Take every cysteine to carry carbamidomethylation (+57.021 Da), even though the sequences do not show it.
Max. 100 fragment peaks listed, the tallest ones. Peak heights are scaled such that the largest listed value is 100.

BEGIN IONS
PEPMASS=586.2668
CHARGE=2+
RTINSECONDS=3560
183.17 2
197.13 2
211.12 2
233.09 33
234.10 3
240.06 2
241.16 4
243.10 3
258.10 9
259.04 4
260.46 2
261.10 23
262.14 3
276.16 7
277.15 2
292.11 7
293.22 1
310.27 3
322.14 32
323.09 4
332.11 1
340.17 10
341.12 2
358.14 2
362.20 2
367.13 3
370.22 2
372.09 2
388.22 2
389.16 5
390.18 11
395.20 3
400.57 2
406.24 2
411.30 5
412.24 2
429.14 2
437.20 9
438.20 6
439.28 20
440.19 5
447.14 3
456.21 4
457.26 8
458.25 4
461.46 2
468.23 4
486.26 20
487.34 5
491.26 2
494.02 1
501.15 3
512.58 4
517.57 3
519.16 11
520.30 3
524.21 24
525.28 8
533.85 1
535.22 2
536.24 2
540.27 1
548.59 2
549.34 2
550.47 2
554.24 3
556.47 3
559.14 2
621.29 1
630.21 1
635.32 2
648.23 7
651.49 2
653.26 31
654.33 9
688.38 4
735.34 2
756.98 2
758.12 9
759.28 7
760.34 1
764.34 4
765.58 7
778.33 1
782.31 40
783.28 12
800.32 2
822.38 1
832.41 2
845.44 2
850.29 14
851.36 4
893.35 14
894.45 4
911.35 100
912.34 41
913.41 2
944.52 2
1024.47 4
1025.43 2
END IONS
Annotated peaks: 322.14 y2; 437.20 y3; 524.21 y4; 653.26 y5; 782.31 y6; 911.35 y7; 1024.47 y8; 261.10 b2; 390.18 b3; 519.16 b4; 648.23 b5; 850.29 b7; 635.32 y5-18; 764.34 y6-18; 893.35 y7-18; 243.10 b2-18; 372.09 b3-18; 501.15 b4-18; 233.09 a2; 362.20 a3; 520.30 b4+i; 525.28 y4+i; 654.33 y5+i; 783.28 y6+i; 851.36 b7+i; 894.45 y7-18+i; 912.34 y7+i; 1025.43 y8+i
Leading candidate: FLEEESDFR, 0.99
PTMs: none
Error: -0.2 ppm
Matched intensity: 63%
Bond coverage: 7 of 8
Source protein: DNA ligase (ligA, Q601T8)
Protein positions: 222-230
Stretches of unproven order: F8-R9

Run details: The study covers Mesomycoplasma hyopneumoniae 232 and Mycoplasma feriruminatoris. Peptides were generated by digestion with trypsin. Acquisition details: instrument LTQ Orbitrap Velos, fragmentation CID. Fragment tolerance: 0.5 m/z.